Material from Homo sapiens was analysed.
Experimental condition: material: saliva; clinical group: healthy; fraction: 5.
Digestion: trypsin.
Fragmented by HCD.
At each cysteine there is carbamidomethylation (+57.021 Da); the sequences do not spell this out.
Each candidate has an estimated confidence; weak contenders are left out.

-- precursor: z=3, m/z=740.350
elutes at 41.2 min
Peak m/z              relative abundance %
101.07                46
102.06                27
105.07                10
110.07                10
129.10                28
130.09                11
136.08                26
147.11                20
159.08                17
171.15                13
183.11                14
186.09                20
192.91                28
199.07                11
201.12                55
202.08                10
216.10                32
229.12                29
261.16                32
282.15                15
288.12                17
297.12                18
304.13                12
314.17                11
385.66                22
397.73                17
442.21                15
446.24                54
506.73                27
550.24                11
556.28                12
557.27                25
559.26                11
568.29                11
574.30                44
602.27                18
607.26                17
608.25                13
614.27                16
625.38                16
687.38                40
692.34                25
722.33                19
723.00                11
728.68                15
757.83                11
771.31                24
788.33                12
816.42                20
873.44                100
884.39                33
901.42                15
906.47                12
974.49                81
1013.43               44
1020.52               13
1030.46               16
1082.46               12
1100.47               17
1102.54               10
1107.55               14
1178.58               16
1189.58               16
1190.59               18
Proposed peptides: {"QGQSSHYIQ(deam)SQTGEIQGQNK": "99%"}
PTMs: deamidation on Q9
Chemical formula: C91H143N29O36
Monoisotopic mass: 2218.0251 Da
From protein: Repetin (RPTN, Q6XPR3)
Location: 577-596
Neutral mass: 2218.028 Da
Stretches of unproven order: Q1-G2, Q3-Y7, G17-Q18
Fragment assignments: y8 873.44, y9 974.49, y4 446.24, a1 101.07, b9-NH3 1013.43, y5 574.30, y6 687.38, b8-NH3 884.39, y2 261.16, QS internal 216.10, y1-H2O 129.10, immonium E 102.06, b9-H2O++ 506.73, immonium Y 136.08, y5-NH3 557.27, b7-NH3 771.31, b7-H2O++ 385.66, y1 147.11, y7 816.42, b2 186.09, b3-NH3 297.12, y11 13C 1190.59, TGE internal 288.12, TG internal 159.08, b6-H2O 607.26, b10-NH3 1100.47, y11 1189.58, b11-H2O++ 614.27, b9 1030.46, b8-H2O++ 442.21, b8 901.42, b6-NH3 608.25, b6-H2O++ 304.13, b7 788.33, b14-H2O++ 757.83, b10-H2O++ 550.24, y1-NH3 130.09, immonium H 110.07, y10 1102.54